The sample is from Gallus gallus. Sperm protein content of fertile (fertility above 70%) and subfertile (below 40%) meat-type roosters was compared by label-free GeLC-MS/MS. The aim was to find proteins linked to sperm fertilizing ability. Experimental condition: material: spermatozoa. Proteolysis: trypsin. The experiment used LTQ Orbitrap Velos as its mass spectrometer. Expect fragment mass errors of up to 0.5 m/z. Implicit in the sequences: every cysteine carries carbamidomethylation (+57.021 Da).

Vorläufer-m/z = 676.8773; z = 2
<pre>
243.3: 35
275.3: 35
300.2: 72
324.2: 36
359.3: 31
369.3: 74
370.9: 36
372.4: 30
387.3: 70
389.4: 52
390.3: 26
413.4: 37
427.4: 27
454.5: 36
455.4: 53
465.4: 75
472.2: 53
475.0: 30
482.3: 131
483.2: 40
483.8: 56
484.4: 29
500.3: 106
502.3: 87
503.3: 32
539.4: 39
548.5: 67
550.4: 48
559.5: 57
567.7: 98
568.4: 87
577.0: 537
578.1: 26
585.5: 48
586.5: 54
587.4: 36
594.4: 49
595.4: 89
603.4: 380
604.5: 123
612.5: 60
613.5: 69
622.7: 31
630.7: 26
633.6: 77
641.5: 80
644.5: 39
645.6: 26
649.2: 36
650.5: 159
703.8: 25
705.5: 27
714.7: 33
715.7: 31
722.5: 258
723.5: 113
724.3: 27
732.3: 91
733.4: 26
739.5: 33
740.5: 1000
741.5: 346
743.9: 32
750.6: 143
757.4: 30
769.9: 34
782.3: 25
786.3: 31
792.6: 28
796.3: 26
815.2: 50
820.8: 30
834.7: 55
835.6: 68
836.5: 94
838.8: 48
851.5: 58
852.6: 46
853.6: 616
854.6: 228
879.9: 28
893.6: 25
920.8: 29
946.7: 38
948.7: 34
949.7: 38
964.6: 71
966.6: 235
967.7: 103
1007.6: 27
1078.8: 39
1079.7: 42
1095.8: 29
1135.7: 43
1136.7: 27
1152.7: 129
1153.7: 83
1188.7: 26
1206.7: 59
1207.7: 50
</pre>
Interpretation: SLGELIHTLNGAK
Probability: 99%
Chemical formula: C59H101N17O19 | Calculated mass: 1351.7460 Da | Precursor error: -4.4 ppm | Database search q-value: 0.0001 | Protein: Triosephosphate isomerase (TPI1, P00940) | Position in protein: 20-32 | Neutral mass: 1351.740 Da
Assignments:
275.3	y3
359.3	a4
369.3	b4-H2O
387.3	b4
389.4	y4
482.3	b5-H2O
483.2	b5-H2O isotope
500.3	b5
502.3	y5
503.3	y5 isotope
577.0	y11 2+
595.4	b6-H2O
603.4	y6
604.5	y6 isotope
613.5	b6
722.5	a7 or y7-H2O
740.5	y7
741.5	y7 isotope
750.6	b7
835.6	y8-H2O
836.5	y8-NH3
851.5	b8
853.6	y8
854.6	y8 isotope
946.7	b9-H2O
948.7	y9-H2O
964.6	b9
966.6	y9
967.7	y9 isotope
1152.7	y11
1153.7	y11 isotope
1188.7	b12-H2O
1206.7	b12
1207.7	b12 isotope